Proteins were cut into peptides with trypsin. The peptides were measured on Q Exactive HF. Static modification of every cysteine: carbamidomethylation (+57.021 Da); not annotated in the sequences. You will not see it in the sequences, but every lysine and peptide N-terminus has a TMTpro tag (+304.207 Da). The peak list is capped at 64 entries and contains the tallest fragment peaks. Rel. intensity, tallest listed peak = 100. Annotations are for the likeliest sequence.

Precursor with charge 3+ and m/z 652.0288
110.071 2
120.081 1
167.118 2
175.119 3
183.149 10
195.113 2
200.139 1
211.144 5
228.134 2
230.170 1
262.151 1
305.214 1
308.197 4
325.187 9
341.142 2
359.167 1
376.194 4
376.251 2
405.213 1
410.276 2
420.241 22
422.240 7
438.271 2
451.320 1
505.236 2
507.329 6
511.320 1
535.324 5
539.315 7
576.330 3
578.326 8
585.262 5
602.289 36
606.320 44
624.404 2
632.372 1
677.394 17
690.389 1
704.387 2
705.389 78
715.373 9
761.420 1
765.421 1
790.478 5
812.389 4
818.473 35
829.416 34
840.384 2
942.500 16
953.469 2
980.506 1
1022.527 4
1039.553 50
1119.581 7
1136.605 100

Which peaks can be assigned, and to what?
y1 +R (175.12) | y2 +S (262.15) | y3 +N (376.19) | y4 +E (505.24) | y5 +P (602.29) | y6 +L (715.37) | y7 +N (829.42) | y8 +I (942.50) | y9 +P (1039.55) | y10 +P (1136.61) | b1 +D (420.24) | b2 +W (606.32) | b3 +V (705.39) | b4 +I (818.47) | y3-NH3 (359.17) | y5-NH3 (585.26) | y7-NH3 (812.39) | y9-NH3 (1022.53) | y10-NH3 (1119.58) | a2 (578.33) | a3 (677.39) | a4 (790.48) | int(PP-CO) (167.12) | int(IP-CO) (183.15) | int(PP) (195.11) | int(IN-CO) (200.14) | int(IP) (211.14) | int(IN) (228.13) | int(IPP) (308.20) | int(PIN) (325.19) | int(PEN) (341.14) | int(PPIN) (422.24) | int(PINL) (438.27) | int(PPINL) (535.32) | int(PPINLP) (632.37) | intact tag (305.21)

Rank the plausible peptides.
DWVIPPINLPENSR (prob. 99%)

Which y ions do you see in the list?
y1, y2, y3, y4, y5, y6, y7, y8, y9 and y10.

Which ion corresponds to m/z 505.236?
m/z 505.236 = y4; the last 4 residues (ENSR), charge 1+.

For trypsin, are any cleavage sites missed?
None present.

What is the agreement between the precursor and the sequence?
The m/z should be 652.0288 in theory, so the error is +0.1 ppm.